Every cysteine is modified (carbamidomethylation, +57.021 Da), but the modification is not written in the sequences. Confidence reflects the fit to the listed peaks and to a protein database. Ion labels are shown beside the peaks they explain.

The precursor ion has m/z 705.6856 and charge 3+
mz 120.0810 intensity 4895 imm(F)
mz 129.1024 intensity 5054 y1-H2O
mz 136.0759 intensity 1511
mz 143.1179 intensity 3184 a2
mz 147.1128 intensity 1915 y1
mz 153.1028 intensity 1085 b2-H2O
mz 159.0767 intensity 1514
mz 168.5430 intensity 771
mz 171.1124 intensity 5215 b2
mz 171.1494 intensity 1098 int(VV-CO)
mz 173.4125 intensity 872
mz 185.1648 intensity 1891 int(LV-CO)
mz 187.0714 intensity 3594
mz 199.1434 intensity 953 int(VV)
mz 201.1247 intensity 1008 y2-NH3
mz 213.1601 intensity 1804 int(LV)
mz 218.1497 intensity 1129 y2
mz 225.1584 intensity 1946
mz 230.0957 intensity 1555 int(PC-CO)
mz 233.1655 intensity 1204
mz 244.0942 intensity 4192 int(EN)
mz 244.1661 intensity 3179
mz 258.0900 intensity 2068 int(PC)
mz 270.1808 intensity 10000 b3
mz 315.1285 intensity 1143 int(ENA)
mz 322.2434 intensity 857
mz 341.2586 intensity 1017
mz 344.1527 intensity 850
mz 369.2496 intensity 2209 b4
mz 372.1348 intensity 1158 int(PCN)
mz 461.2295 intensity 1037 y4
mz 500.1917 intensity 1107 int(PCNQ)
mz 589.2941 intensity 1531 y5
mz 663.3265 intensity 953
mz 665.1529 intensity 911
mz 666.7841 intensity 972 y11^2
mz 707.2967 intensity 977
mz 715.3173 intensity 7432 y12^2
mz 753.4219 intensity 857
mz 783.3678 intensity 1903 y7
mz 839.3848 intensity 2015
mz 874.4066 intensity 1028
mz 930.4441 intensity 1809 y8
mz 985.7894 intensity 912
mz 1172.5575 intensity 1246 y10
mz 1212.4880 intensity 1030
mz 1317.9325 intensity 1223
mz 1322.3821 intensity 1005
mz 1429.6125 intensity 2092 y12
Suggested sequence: GLVVLGFPCNQFGHQENAK
Conf.: firm, 99%
Also possible: n/a
PTMs: only the fixed ones
Molecular formula: C94H143N27O27S
Theoretical neutral mass: 2114.0367 Da
Intensity explained: 71%
Bonds covered: 12 of 18
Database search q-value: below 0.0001
From protein: Glutathione peroxidase 1 (GPX1, P07203)
Location: 70-88

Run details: Organism of origin: Homo sapiens. Sample conditions: material: subcutaneous abdominal adipose tissue; clinical group: morbid obesity; time: baseline (at surgery). Protein digestion was performed with trypsin. Spectra were recorded on Q Exactive HF using HCD fragmentation.